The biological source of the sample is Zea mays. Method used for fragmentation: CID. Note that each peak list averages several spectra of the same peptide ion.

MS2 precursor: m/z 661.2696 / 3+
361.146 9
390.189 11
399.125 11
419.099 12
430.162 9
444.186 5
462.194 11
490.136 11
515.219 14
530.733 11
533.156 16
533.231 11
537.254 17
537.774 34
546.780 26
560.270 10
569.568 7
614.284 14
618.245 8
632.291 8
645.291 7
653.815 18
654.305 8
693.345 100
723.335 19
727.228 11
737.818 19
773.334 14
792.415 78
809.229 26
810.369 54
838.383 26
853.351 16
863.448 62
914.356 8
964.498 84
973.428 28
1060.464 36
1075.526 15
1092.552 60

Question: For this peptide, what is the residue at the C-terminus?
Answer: Lysine (K).

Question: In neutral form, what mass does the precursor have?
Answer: That works out to 1980.787 Da: (m/z − 1.00728) × 3.

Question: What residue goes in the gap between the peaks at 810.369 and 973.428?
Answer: The interval measures 163.059 and matches tyrosine (Y), residue mass 163.063.

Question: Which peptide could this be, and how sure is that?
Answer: EM(ox)C(cam)AADDISYSYEHFK (0.99)

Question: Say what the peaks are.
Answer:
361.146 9 ?
390.189 11 ?
399.125 11 ?
419.099 12 b3-H2O
430.162 9 YEH internal
444.186 5 ?
462.194 11 ?
490.136 11 b4-H2O
515.219 14 ?
530.733 11 y8²⁺
533.156 16 ?
533.231 11 ?
537.254 17 ?
537.774 34 ?
546.780 26 ?
560.270 10 y4
569.568 7 ?
614.284 14 ?
618.245 8 y15³⁺
632.291 8 ?
645.291 7 ?
653.815 18 ?
654.305 8 ?
693.345 100 ?
723.335 19 y5
727.228 11 ?
737.818 19 y12²⁺
773.334 14 y13²⁺
792.415 78 ?
809.229 26 b7
810.369 54 y6
838.383 26 ?
853.351 16 y14²⁺
863.448 62 ?
914.356 8 ?
964.498 84 ?
973.428 28 y7
1060.464 36 y8
1075.526 15 ?
1092.552 60 ?